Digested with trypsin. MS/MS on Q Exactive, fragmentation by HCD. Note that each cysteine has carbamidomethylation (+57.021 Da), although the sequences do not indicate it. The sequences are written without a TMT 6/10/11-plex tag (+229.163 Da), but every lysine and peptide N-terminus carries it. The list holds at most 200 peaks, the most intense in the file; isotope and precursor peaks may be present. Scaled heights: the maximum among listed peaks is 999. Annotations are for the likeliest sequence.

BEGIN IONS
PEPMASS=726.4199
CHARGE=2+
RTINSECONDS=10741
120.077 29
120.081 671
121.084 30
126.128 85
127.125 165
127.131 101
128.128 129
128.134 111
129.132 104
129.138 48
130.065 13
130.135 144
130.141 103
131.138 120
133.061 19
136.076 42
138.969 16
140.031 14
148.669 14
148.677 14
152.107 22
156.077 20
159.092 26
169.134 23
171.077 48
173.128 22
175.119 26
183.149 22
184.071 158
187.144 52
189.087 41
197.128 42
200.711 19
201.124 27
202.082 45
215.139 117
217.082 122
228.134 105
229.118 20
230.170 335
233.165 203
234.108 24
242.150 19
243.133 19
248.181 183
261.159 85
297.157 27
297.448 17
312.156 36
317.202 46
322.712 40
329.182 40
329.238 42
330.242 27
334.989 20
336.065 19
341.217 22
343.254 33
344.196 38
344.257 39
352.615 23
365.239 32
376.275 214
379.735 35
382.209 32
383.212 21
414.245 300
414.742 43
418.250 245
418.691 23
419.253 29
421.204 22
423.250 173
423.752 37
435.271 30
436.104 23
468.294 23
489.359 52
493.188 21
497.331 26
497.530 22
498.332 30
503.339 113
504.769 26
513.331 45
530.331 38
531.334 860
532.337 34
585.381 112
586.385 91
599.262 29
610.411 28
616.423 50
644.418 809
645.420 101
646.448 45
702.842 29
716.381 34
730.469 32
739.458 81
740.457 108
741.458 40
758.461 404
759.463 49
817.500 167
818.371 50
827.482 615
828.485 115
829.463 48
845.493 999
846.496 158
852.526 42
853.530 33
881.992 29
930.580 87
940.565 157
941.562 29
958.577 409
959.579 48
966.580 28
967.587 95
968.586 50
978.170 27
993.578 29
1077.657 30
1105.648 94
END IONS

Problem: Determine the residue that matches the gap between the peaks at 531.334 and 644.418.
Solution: The distance between the peaks is 113.084, which fits the residue mass of leucine or isoleucine (L/I), 113.084.

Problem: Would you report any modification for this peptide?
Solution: Negative.

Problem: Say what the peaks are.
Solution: 133.061 -> y1 +N, 234.108 -> y2 +T, 317.202 -> b1 +S, 418.250 -> b2 +T, 531.334 -> b3 +L, 644.418 -> b4 +I, 758.461 -> b5 +N, 845.493 -> b6 +S, 958.577 -> b7 +L, 1105.648 -> b8 +F, 217.082 -> y2-NH3, 329.182 -> y3-H2O, 740.457 -> b5-H2O, 827.482 -> b6-H2O, 940.565 -> b7-H2O, 503.339 -> a3, 616.423 -> a4, 730.469 -> a5, 817.500 -> a6, 930.580 -> a7, 1077.657 -> a8, 173.128 -> internal SL-CO, 184.071 -> internal NS-H2O, 187.144 -> internal TL-CO, 197.128 -> internal TL-H2O, 201.124 -> internal SL, 202.082 -> internal NS, 215.139 -> internal TL, 228.134 -> internal IN, 233.165 -> internal LF-CO, 261.159 -> internal LF, 341.217 -> internal LIN, 120.081 -> imm. F, 230.170 -> tag ion, 126.128 -> reporter ion, 127.125 -> reporter ion, 127.131 -> reporter ion, 128.128 -> reporter ion, 128.134 -> reporter ion, 129.132 -> reporter ion, 129.138 -> reporter ion, 130.135 -> reporter ion, 130.141 -> reporter ion, 131.138 -> reporter ion, 121.084 -> imm. F M+1, 419.253 -> b2 M+1, 532.337 -> b3 M+1, 645.420 -> b4 M+1, 741.458 -> b5-H2O M+1, 759.463 -> b5 M+1, 828.485 -> b6-H2O M+1, 846.496 -> b6 M+1, 941.562 -> b7-H2O M+1, 959.579 -> b7 M+1

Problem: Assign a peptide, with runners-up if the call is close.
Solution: STLINSLFLTN, 99%